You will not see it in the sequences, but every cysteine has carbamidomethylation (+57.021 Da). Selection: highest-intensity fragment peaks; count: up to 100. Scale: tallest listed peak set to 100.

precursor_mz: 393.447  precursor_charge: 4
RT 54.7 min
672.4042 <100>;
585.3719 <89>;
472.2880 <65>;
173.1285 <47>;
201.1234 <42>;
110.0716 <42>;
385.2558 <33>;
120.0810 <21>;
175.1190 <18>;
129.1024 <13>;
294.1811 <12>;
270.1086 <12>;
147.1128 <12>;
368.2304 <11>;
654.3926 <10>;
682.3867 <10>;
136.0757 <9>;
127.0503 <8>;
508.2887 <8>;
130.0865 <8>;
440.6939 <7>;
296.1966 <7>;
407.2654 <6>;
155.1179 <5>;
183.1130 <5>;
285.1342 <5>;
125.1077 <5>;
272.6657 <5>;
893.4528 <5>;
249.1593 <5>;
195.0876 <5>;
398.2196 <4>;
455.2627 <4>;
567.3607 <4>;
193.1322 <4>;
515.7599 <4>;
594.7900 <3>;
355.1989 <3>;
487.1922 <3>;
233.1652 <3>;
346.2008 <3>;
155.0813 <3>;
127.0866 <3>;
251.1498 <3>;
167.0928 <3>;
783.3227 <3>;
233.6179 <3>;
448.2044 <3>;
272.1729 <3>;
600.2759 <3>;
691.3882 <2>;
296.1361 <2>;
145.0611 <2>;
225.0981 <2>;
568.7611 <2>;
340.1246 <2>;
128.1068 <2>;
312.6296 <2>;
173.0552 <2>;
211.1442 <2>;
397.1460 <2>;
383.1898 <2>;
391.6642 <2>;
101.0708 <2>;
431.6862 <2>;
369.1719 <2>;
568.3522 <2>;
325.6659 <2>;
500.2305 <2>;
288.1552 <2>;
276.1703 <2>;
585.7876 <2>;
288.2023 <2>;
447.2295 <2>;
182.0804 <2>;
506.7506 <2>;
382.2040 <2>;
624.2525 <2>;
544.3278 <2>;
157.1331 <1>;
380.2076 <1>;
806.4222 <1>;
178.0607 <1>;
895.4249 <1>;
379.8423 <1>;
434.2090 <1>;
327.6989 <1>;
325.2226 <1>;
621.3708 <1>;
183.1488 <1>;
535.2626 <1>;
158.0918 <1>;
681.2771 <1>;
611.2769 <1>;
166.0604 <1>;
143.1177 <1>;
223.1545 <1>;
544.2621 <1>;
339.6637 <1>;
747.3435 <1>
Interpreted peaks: 110.0716 -> imm H, 120.0810 -> imm F, 127.0866 -> a2, 129.1024 -> y1-H2O, 130.0865 -> y1-NH3, 147.1128 -> y1, 155.0813 -> b2, 270.1086 -> b3, 272.6657 -> y4 2+, 276.1703 -> y2-H2O, 294.1811 -> y2, 296.1361 -> internal TGH, 339.6637 -> b7 2+, 340.1246 -> internal HSD, 346.2008 -> y5 2+, 355.1989 -> a4, 383.1898 -> b4, 397.1460 -> internal GHSD, 398.2196 -> internal FHL, 407.2654 -> y3, 431.6862 -> b9-H2O 2+, 440.6939 -> b9 2+, 447.2295 -> y7 2+, 487.1922 -> internal HSDF, 506.7506 -> y8-H2O 2+, 515.7599 -> y8 2+, 535.2626 -> y9-H2O 2+, 544.3278 -> y4, 585.7876 -> y10-H2O 2+, 594.7900 -> y10 2+, 691.3882 -> y5, 747.3435 -> b8-H2O, 806.4222 -> y6, 893.4528 -> y7
Match: PGDLTGHSDFHLFK (prob. 0.99)
Modifications: none | Molecular formula: C72H103N19O21 | Bond coverage: 11 of 13 | Source protein: Eukaryotic translation initiation factor 4E type 2 (EIF4E2, O60573) | Protein's organism: Homo sapiens | Measured neutral mass: 1569.759 Da

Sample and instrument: The specimen is from Homo sapiens. Experimental condition: strain: VCaP; material: prostate cancer cell line. enzyme=trypsin. Acquisition: HCD on Q Exactive Plus.